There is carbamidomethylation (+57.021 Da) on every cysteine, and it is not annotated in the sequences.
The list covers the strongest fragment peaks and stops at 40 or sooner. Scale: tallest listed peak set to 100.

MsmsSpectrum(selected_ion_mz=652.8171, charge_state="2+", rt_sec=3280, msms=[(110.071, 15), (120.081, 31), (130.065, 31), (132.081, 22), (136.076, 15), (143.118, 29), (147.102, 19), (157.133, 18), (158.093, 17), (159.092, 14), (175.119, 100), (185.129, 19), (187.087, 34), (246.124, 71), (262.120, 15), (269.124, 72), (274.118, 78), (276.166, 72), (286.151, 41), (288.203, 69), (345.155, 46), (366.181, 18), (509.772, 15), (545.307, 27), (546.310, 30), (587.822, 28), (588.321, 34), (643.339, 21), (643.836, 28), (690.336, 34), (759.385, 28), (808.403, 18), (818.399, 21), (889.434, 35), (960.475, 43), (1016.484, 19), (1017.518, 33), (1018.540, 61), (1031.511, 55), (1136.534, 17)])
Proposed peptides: {"SWAAAQGLEDTR": "99%"}
Modified residues: none | Formula: C55H85N17O20 | Theoretical neutral mass: 1303.6157 Da | Bonds covered: 7 of 11 | Source protein: AAA+ ATPase domain-containing protein (CHLRE_06g265950v5, A0A2K3DN16) | Position in protein: 3182-3193 | Protein's organism: Chlamydomonas reinhardtii | Residues whose order the peaks leave open: S1-W2, G7-D10
Peak labels: 175.119 y1, 276.166 y2, 690.336 y6, 818.399 y7, 889.434 y8, 960.475 y9, 1031.511 y10, 274.118 b2, 345.155 b3, 158.093 y1-NH3, 246.124 a2, 159.092 Imm-W

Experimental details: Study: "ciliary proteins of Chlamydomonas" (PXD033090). The origin of the sample is Chlamydomonas reinhardtii. The sample: strain: 21gr (CC-1690, mt+); genotype: wild type; material: cilia. Digestion was done with trypsin. These are HCD spectra acquired on Q Exactive HF.